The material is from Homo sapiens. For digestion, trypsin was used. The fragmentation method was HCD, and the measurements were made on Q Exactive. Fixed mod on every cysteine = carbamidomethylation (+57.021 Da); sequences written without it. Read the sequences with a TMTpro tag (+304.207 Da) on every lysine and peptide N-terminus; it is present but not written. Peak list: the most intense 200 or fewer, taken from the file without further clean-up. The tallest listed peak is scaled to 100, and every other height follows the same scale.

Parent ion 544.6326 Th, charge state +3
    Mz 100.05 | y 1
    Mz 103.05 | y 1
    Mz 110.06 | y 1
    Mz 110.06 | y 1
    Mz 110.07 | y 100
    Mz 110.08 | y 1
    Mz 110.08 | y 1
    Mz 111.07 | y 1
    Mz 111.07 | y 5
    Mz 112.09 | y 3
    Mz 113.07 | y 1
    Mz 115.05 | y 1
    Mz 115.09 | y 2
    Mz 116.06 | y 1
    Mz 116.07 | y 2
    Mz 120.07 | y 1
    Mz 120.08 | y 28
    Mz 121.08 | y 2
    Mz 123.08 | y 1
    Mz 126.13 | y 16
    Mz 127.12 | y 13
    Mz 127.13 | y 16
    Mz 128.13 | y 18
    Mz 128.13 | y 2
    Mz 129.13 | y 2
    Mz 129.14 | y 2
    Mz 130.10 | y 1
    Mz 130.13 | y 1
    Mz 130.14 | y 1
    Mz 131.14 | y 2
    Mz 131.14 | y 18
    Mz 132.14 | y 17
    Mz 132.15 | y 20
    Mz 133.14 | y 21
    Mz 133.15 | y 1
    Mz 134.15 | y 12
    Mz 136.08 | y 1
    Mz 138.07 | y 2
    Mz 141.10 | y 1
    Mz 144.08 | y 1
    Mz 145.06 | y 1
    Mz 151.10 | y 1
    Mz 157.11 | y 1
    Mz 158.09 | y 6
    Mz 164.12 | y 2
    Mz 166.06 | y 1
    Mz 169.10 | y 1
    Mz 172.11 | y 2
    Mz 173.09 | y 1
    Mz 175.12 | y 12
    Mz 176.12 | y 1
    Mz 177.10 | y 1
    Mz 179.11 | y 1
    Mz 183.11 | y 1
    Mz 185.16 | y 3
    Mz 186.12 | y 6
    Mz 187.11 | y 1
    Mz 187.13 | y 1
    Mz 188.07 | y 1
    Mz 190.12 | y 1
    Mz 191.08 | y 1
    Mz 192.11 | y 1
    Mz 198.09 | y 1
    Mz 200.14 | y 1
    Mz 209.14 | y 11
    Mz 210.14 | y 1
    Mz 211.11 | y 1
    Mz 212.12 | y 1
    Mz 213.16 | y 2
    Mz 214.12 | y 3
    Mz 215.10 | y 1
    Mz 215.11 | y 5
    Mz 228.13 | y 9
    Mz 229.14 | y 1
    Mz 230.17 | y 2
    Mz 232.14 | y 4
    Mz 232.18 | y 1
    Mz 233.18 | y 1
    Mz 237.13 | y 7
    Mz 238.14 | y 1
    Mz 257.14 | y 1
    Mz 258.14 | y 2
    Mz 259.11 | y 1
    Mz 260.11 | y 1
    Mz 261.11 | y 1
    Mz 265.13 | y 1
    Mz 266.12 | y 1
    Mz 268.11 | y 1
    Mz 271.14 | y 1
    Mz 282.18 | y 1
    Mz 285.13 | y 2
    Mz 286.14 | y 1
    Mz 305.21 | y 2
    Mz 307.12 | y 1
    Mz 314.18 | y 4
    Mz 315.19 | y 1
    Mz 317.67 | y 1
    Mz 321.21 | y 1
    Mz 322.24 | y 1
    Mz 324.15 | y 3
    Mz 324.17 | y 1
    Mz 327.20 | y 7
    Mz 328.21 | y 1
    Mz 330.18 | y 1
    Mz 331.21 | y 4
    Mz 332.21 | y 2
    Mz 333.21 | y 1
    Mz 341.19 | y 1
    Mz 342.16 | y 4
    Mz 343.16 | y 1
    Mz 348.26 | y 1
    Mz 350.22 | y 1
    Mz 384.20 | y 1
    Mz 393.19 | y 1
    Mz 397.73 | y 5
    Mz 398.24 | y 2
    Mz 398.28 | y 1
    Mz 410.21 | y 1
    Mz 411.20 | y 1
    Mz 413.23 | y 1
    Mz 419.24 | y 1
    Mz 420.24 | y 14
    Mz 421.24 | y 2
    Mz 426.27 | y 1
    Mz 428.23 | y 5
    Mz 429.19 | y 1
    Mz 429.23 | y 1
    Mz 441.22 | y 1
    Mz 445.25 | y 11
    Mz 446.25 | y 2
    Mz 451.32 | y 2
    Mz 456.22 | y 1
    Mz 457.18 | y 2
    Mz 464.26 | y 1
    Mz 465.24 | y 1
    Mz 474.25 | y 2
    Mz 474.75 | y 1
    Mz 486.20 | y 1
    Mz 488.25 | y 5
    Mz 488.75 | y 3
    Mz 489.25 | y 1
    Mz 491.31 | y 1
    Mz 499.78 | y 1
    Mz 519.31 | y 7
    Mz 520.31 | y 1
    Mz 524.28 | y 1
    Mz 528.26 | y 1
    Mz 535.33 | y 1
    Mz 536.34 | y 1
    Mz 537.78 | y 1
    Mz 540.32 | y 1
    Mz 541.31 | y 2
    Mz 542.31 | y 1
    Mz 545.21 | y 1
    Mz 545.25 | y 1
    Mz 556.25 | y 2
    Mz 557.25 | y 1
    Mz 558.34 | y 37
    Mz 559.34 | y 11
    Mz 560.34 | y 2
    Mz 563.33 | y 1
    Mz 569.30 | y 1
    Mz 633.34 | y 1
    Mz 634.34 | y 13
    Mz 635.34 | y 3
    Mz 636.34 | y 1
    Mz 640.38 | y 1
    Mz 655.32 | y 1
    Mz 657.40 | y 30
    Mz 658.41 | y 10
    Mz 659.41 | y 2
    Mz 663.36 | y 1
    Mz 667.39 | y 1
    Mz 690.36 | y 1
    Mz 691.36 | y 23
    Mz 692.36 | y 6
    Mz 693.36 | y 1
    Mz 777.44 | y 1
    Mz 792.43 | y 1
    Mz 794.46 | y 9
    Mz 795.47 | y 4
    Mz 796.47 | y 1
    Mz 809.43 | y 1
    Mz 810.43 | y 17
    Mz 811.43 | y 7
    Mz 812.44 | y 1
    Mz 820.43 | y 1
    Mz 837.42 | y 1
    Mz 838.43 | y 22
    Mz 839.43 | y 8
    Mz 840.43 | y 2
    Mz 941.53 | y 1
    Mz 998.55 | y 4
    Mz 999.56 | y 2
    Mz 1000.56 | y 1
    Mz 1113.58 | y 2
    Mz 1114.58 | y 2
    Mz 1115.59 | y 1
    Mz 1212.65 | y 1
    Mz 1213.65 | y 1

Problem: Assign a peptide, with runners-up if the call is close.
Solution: DVDGFHVINVGR, probability 99%

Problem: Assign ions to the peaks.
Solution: 175.12 -> y1; 232.14 -> y2; 331.21 -> y3; 445.25 -> y4; 558.34 -> y5; 657.40 -> y6; 794.46 -> y7; 397.73 -> y7^2; 941.53 -> y8; 998.55 -> y9; 499.78 -> y9^2; 1113.58 -> y10; 1212.65 -> y11; 420.24 -> b1; 519.31 -> b2; 634.34 -> b3; 691.36 -> b4; 838.43 -> b5; 488.25 -> b6^2; 537.78 -> b7^2; 157.11 -> y1-H2O; 158.09 -> y1-NH3; 215.11 -> y2-NH3; 314.18 -> y3-NH3; 428.23 -> y4-NH3; 541.31 -> y5-NH3; 640.38 -> y6-NH3; 777.44 -> y7-NH3; 491.31 -> a2; 663.36 -> a4; 810.43 -> a5; 185.16 -> int. VI-CO; 186.12 -> int. NV-CO; 187.11 -> int. VD-CO; 200.14 -> int. IN-CO; 209.14 -> int. HV-CO; 213.16 -> int. VI; 214.12 -> int. NV; 215.10 -> int. VD; 228.13 -> int. IN; 237.13 -> int. HV; 257.14 -> int. FH-CO; 271.14 -> int. NVG; 285.13 -> int. FH; 327.20 -> int. VIN; 342.16 -> int. GFH; 350.22 -> int. HVI; 384.20 -> int. FHV; 426.27 -> int. VINV; 441.22 -> int. GFHV; 457.18 -> int. DGFH; 464.26 -> int. HVIN; 110.07 -> Imm-H; 112.09 -> Imm-R-NH3; 120.08 -> Imm-F; 305.21 -> cleaved tag; 126.13 -> reporter ion; 127.12 -> reporter ion; 127.13 -> reporter ion; 128.13 -> reporter ion; 128.13 -> reporter ion; 129.13 -> reporter ion; 129.14 -> reporter ion; 130.13 -> reporter ion; 130.14 -> reporter ion; 131.14 -> reporter ion; 131.14 -> reporter ion; 132.14 -> reporter ion; 132.15 -> reporter ion; 133.14 -> reporter ion; 133.15 -> reporter ion; 134.15 -> reporter ion; 121.08 -> Imm-F iso1; 176.12 -> y1 iso1; 187.13 -> int. NV-CO iso1; 210.14 -> int. HV-CO iso1; 229.14 -> int. IN iso1; 238.14 -> int. HV iso1; 286.14 -> int. FH iso1; 315.19 -> y3-NH3 iso1; 328.21 -> int. VIN iso1; 343.16 -> int. GFH iso1; 398.24 -> y7^2 iso1; 421.24 -> b1 iso1; 429.23 -> y4-NH3 iso1; 446.25 -> y4 iso1; 488.75 -> b6^2 iso1; 489.25 -> b6^2 iso2; 520.31 -> b2 iso1; 542.31 -> y5-NH3 iso1; 559.34 -> y5 iso1; 560.34 -> y5 iso2; 635.34 -> b3 iso1; 636.34 -> b3 iso2; 658.41 -> y6 iso1; 659.41 -> y6 iso2; 692.36 -> b4 iso1; 693.36 -> b4 iso2; 795.47 -> y7 iso1; 796.47 -> y7 iso2; 811.43 -> a5 iso1; 812.44 -> a5 iso2; 839.43 -> b5 iso1; 840.43 -> b5 iso2; 999.56 -> y9 iso1; 1000.56 -> y9 iso2; 1114.58 -> y10 iso1; 1115.59 -> y10 iso2; 1213.65 -> y11 iso1

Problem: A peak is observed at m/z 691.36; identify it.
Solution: m/z 691.36: b4, the first 4 residues (DVDG), charge 1+.

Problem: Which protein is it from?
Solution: Bifunctional methylenetetrahydrofolate dehydrogenase/cyclohydrolase, mitochondrial (MTHFD2, P13995), residues 153 to 164.

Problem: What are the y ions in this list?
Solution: y1, y2, y3, y4, y5, y6, y7, y8, y9, y10 and y11.